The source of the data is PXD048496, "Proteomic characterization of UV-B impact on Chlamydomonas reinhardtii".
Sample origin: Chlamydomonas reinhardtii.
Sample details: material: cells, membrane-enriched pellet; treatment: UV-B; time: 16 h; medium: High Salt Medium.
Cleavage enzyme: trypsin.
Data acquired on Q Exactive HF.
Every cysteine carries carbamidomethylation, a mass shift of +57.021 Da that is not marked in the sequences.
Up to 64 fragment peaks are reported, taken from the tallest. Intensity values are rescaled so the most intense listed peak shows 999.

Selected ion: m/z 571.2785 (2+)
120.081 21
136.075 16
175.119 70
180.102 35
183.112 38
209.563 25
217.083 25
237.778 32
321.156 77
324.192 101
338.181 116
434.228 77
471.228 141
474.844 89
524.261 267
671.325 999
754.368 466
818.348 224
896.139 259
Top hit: (pyro)-QVLM(ox)FWYR (firm, 99%)
Chemical formula: C56H76N12O12S
Theoretical neutral mass: 1140.5426 Da
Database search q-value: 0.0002
Organism: Chlamydomonas reinhardtii
Order not shown by the fragments: Q1-L3
Fragment annotation:
mz,ion
120.081,Imm-F
136.075,Imm-Y
175.119,y1
183.112,a2
321.156,y2-NH3
324.192,b3
338.181,y2
471.228,b4
524.261,y3
671.325,y4
754.368,y5-CH4SO